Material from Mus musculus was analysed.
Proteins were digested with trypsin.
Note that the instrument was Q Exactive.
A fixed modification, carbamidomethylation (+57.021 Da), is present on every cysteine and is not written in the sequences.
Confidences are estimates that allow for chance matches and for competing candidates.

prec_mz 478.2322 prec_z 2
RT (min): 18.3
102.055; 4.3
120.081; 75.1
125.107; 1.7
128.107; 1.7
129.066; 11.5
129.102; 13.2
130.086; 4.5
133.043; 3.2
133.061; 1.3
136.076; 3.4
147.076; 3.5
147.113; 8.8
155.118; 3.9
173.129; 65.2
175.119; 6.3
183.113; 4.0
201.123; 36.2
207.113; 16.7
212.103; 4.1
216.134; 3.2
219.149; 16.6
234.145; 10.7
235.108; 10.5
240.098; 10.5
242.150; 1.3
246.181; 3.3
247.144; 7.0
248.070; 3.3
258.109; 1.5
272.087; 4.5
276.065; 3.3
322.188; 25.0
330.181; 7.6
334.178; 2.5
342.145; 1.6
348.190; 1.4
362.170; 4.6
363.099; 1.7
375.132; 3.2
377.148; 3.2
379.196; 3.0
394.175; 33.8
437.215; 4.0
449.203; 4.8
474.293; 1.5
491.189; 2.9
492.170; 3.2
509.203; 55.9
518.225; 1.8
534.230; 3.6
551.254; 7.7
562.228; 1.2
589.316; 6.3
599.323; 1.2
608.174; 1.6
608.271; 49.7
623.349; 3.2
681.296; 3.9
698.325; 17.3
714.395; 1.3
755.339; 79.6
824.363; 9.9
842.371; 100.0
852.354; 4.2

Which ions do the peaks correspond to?
147.113 y1 +K; 234.145 y2 +S; 394.175 y3 +C; 509.203 y4 +D; 608.271 y5 +V; 755.339 y6 +F; 842.371 y7 +S; 201.123 b2 +IS; 348.190 b3 +F; 129.102 y1-H2O; 130.086 y1-NH3; 216.134 y2-H2O; 377.148 y3-NH3; 491.189 y4-H2O; 492.170 y4-NH3; 824.363 y7-H2O; 183.113 b2-H2O; 330.181 b3-H2O; 173.129 a2; 207.113 int SF-CO; 219.149 int FV-CO; 235.108 int SF; 247.144 int FV; 248.070 int CS; 276.065 int DC; 334.178 int SFV; 362.170 int FVD; 363.099 int DCS; 375.132 int VDC; 449.203 int SFVD; 120.081 F immonium; 133.043 C(cam) immonium

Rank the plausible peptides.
{"ISFVDCSK": 0.99}

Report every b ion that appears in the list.
b2 and b3.

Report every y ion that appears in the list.
y1, y2, y3, y4, y5, y6 and y7.

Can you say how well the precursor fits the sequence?
m/z calculated: 478.2313. Resulting error: +1.9 ppm.